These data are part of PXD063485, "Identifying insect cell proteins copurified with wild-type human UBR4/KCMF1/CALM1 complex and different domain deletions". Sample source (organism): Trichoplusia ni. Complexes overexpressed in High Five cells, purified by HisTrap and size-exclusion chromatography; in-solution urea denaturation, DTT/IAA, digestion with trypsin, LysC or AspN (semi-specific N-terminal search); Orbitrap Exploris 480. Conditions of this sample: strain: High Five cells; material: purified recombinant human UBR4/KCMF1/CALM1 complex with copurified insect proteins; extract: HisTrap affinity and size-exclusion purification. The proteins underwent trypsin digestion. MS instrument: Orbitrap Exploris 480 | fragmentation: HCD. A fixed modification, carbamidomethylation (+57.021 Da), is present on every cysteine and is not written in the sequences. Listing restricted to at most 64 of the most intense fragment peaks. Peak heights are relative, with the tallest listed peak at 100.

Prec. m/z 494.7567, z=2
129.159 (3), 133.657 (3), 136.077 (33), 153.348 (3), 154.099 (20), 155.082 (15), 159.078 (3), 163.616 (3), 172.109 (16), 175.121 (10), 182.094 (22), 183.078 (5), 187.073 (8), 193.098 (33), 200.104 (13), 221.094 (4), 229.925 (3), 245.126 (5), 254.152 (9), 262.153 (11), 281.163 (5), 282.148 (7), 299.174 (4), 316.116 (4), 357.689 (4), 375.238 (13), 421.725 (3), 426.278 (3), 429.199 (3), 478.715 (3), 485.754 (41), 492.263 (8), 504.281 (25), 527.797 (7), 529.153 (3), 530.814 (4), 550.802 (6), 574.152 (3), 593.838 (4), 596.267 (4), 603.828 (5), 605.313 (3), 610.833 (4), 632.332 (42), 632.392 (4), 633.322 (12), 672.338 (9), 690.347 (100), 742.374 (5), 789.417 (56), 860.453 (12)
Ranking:
1. QAVGEELSR (0.99)
Modified residues: none | Theoretical neutral mass: 987.4985 Da | Mass error: +0.3 ppm | Cleavages seen: 8 of 8 | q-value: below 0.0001 | Organism: Trichoplusia ni
Explained peaks: [(159.078, "GE-28 internal"), (172.109, "a2"), (175.121, "y1"), (182.094, "b2-18"), (183.078, "b2-17"), (187.073, "GE internal"), (200.104, "b2"), (245.126, "y2-17"), (262.153, "y2"), (281.163, "b3-18"), (282.148, "b3-17"), (299.174, "b3"), (316.116, "GEE internal"), (375.238, "y3"), (421.725, "y8-18^2"), (429.199, "GEEL internal"), (485.754, "precursor-18^2"), (504.281, "y4"), (596.267, "b6-18"), (633.322, "y5"), (672.338, "y6-18"), (690.347, "y6"), (789.417, "y7"), (860.453, "y8")]